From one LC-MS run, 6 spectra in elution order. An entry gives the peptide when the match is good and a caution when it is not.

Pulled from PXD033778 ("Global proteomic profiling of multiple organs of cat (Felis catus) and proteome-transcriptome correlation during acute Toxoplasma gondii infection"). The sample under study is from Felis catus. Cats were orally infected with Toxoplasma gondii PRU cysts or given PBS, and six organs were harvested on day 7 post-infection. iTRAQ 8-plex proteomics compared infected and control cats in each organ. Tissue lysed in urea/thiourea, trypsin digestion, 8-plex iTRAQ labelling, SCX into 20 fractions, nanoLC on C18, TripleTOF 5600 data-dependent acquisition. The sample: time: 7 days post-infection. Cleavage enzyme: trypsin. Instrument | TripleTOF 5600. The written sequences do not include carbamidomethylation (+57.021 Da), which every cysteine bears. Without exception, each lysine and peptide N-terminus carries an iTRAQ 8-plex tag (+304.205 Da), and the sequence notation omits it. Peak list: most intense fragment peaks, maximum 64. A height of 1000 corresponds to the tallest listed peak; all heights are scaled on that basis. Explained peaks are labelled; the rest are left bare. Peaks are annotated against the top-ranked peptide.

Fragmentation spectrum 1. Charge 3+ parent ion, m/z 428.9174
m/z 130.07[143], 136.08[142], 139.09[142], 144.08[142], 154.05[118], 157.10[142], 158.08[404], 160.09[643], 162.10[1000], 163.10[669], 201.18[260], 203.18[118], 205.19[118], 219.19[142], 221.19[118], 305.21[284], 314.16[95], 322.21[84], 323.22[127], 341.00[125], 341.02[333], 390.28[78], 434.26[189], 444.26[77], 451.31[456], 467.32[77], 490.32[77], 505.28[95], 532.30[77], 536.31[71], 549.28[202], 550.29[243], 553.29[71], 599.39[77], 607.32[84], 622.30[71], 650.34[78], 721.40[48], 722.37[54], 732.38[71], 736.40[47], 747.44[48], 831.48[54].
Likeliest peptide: unidentified

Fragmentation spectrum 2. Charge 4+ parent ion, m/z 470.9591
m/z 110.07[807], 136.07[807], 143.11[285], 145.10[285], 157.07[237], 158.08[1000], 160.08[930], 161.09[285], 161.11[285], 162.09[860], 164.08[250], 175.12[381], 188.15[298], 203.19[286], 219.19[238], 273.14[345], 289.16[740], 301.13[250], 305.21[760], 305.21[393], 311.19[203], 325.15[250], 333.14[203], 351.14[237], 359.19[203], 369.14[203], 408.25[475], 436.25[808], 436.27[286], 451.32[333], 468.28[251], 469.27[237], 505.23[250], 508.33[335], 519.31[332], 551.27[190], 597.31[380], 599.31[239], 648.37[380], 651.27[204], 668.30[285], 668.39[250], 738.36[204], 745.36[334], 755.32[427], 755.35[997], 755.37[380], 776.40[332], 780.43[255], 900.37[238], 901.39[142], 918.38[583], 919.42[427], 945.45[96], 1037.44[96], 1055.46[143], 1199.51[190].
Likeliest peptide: no reliable match

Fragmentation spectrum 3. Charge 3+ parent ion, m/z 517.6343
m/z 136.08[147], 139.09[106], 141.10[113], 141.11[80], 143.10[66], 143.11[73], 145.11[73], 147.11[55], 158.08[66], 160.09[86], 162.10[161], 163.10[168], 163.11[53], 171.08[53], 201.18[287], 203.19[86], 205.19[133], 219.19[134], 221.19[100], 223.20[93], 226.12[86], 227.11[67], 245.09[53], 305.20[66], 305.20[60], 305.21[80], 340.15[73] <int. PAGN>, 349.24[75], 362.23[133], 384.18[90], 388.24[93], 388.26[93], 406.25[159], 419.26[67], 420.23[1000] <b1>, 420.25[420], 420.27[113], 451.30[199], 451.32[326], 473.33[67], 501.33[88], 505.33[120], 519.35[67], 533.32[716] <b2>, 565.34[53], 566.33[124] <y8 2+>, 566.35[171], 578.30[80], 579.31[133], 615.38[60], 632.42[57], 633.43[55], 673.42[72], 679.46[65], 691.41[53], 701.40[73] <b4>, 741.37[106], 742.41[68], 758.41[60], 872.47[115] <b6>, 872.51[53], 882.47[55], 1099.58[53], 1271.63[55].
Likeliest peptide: DIPAGNLDK
Chance of being right: 90%
Mass error: -7.4 ppm; Backbone bonds with an ion: 4 of 8; From protein: 2'-5' oligoadenylate synthase (OAS1, A0ABI7XVL7); Residues: 8-16; Species: Felis catus; Residues whose order the peaks leave open: P3-A4, G5-N6, L7-K9

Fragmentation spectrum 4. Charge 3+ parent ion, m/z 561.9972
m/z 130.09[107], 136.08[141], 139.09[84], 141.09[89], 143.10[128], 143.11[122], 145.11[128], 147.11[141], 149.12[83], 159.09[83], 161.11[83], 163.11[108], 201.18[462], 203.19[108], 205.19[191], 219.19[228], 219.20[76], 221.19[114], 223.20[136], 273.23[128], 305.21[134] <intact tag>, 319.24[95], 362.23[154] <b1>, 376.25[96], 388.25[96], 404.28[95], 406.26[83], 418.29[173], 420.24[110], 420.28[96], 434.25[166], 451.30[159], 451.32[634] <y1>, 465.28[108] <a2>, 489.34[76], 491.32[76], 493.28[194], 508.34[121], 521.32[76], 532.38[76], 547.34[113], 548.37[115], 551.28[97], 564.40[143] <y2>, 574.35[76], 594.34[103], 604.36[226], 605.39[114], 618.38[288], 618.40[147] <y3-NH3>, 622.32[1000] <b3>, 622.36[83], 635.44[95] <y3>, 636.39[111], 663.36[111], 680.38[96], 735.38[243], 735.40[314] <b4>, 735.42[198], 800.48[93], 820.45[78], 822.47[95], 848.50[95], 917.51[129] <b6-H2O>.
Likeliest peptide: GMEILSNALK
Chance of being right: 90%
Mass error: -9.1 ppm; Backbone bonds with an ion: 6 of 9; From protein: RRM domain-containing protein (HNRNPM, A0ABI7ZJS7); Residues: 432-441; Species: Felis catus; Residues whose order the peaks leave open: M2-E3, L5-N7

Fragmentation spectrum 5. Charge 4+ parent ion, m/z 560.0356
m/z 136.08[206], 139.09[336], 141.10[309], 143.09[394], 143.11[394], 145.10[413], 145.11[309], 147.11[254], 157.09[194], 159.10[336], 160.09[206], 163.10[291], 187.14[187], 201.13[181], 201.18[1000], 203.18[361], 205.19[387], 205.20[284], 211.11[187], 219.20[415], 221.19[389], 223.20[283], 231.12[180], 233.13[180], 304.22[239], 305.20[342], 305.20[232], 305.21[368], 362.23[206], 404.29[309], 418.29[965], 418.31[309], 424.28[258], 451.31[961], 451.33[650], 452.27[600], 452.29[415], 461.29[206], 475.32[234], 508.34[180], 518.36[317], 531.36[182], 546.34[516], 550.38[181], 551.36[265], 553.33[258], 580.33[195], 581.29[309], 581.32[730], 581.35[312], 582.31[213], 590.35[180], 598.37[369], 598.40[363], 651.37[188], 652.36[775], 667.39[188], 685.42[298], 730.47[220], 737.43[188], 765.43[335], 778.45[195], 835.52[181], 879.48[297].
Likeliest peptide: no confident match

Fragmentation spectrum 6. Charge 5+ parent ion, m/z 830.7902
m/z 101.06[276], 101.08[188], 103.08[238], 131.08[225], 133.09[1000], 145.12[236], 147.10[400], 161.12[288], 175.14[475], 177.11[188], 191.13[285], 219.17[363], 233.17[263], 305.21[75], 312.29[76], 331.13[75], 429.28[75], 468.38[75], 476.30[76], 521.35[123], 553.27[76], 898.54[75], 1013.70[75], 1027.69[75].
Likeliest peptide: no peptide assigned